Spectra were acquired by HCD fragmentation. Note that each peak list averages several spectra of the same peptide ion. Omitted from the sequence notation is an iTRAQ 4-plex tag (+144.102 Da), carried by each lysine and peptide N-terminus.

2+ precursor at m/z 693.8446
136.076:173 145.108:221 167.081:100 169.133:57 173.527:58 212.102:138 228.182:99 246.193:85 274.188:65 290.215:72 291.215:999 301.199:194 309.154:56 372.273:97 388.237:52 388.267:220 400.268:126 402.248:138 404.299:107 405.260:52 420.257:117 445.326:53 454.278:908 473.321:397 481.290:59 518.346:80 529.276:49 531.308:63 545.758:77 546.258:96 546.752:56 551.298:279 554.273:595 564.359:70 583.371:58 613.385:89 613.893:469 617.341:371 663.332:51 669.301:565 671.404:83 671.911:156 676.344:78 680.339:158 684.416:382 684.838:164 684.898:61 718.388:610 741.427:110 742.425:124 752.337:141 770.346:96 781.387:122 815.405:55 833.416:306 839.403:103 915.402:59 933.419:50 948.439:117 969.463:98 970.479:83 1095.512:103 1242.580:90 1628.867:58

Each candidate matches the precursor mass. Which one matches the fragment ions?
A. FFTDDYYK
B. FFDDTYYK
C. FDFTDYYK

B - FFDDTYYK.

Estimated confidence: 99%
Matched peaks: y1 +K at 291.215, y2 +Y at 454.278, y3 +Y at 617.341, y4 +T at 718.388, y5 +D at 833.416, y6 +D at 948.439, y7 +F at 1095.512, b3 +FFD at 554.273, b4 +D at 669.301, b5 +T at 770.346, b6 +Y at 933.419, y1-NH3 at 274.188, y5-H2O at 815.405, b5-H2O at 752.337, b6-H2O at 915.402, parent-H2O^2 at 684.838, imm. Y at 136.076, intact tag at 145.108